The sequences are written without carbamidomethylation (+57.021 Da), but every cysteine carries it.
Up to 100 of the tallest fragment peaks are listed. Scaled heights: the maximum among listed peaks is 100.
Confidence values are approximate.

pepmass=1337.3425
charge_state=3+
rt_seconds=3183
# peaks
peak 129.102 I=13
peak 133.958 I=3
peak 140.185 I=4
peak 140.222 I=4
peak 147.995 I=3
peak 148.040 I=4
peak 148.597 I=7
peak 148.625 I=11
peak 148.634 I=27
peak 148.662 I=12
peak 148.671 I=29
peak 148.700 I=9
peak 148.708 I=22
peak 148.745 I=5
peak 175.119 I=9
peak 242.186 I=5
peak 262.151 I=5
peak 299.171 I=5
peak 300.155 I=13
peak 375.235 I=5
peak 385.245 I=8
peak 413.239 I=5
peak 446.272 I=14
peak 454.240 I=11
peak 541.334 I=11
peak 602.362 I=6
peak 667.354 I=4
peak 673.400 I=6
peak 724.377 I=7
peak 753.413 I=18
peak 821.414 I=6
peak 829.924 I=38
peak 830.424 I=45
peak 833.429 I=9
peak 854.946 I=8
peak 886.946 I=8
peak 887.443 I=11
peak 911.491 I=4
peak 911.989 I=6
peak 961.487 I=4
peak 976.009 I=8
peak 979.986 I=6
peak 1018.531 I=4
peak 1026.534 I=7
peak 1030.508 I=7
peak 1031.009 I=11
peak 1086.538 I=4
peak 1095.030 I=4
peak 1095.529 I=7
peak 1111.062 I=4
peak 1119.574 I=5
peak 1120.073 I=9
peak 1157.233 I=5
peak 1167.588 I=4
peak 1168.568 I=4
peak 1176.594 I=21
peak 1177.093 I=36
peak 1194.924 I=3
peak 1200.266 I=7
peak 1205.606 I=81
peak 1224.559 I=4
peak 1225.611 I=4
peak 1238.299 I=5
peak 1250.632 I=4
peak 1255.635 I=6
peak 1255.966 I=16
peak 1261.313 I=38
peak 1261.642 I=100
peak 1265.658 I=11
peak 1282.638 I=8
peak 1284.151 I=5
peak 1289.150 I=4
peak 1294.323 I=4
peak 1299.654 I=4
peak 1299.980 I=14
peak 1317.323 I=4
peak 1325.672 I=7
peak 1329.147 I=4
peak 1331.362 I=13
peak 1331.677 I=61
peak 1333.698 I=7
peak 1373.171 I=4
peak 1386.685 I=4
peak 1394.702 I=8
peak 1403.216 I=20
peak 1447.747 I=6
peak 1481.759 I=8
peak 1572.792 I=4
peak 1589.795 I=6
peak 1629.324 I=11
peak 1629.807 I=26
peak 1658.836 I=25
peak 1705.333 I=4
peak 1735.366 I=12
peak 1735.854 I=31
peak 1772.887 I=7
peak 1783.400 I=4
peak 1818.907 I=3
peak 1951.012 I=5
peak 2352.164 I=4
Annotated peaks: y1 +R 175.12, y2 +S 262.15, y3 +L 375.24, y4 +A 446.27, y6 +GV 602.36, y7 +A 673.40, y8 +C 833.43, y9 +Q 961.49, y11 +PF 1205.61, y12 +K 1333.70, y12²⁺ 667.35, y13 +N 1447.75, y13²⁺ 724.38, y15 +PN 1658.84, y15²⁺ 829.92, y16 +N 1772.89, y16²⁺ 886.95, y17²⁺ +W 979.99, y18²⁺ +T 1030.51, y19²⁺ +E 1095.03, y25²⁺ 1373.17, y34³⁺ 1261.31, y35³⁺ +N(deam) 1299.65, b3 +LN(deam)A 300.16, b4 +L 413.24, b5 +K 541.33, b7 +PD 753.41, b13 1481.76, b16²⁺ +GGL 854.95, b17²⁺ +I 911.49, b18 +E 1951.01, b18²⁺ 976.01, b19²⁺ +T 1026.53, b20²⁺ +W 1119.57, b21 +N 2352.16, b21²⁺ 1176.59, b25²⁺ 1403.22, y15-NH3²⁺ 821.41, b20-NH3²⁺ 1111.06, b21-H2O²⁺ 1167.59, b25-NH3²⁺ 1394.70, a4 385.25, precursor-NH3³⁺ 1331.68, LK internal 242.19, AGVA internal 299.17, PNNK internal 454.24, y15²⁺ 13C 830.42, y16²⁺ 13C 887.44, b17²⁺ 13C 911.99, y18²⁺ 13C 1031.01, y19²⁺ 13C 1095.53, b20²⁺ 13C 1120.07, b21²⁺ 13C 1177.09, y34³⁺ 13C 1261.64, y35³⁺ 13C 1299.98
Call: LN(deam)ALKPDNRIESEGGLIETWNPNNKPFQCAGVALSR
Probability correct: 0.90
Lower-ranked matches: none found
Modified residues: deamidation on N2 | Chemical formula: C174H277N51O56S | Explained intensity: 67% | Bonds covered: 25 of 35 | From protein: Glycinin G1 (GY1, P04776) | Residues: 36-71 | Observed mass: 4009.006 Da | Order not shown by the fragments: P6-D7, N8-E11, S12-E13, G14-L16, P22-N23, P26-F27, G31-V32

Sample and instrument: The sample was digested using trypsin. Spectra were recorded on Orbitrap Exploris 480 using HCD fragmentation.